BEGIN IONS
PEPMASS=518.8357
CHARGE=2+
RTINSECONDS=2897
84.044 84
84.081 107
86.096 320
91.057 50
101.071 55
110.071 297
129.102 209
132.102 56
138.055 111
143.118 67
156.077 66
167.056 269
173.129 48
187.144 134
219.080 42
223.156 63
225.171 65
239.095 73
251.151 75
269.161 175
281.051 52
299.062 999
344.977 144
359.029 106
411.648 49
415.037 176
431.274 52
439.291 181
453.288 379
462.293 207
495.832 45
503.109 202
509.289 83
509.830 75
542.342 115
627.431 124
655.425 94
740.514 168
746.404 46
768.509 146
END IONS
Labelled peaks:
453.288  b8(2+)
86.096  immonium L/I
110.071  immonium H
269.161  y2
740.514  a7
768.509  b7
627.431  a6
542.342  b5
84.081  immonium K-NH3
655.425  b6
251.151  y2-H2O
509.830  parent-H2O(2+)
132.102  y1
Candidate: RGTKVILHL [50%]; else RLSGKILHI [25%]; else RGLKSLIHL [5%]

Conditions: The sample is from Homo sapiens. Sample conditions: run type: fraction series; strain: SK-N-MC expressing HLA-A*02:01; material: cells; health: Ewing sarcoma; treatment: interferon gamma; dose: 100 IU/mL; time: 24 h; extract: HLA class I peptides (bb7.2 immunoprecipitation); fraction: 1. No protease was added before measurement. Instrument: Orbitrap Fusion; fragmentation: HCD.